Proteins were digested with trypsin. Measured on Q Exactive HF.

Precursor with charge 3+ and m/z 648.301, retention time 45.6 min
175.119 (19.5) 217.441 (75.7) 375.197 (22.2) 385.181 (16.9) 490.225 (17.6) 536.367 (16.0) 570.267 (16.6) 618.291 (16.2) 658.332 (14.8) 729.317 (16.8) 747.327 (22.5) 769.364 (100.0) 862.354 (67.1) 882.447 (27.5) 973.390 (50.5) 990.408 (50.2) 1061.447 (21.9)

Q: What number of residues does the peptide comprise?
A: Residue count: 17.

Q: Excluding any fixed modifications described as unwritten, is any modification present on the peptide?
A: No, none to report.

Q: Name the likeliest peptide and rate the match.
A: {"VADHFAQIAQDEQDAER": "99%"}

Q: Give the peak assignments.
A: y1 175.119; y3 375.197; y4 490.225; y6 747.327; y7 862.354; y8 990.408; y9 1061.447; b5 570.267; b7 769.364; b7²⁺ 385.181; b8 882.447; y6-H2O 729.317; y8-NH3 973.390

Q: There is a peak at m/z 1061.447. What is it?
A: The peak at m/z 1061.447 belongs to y9, i.e. the last 9 residues (AQDEQDAER), charge 1+.

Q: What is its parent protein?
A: Peptide chain release factor 1 (prfA, Q8DU64), residues 279 to 295.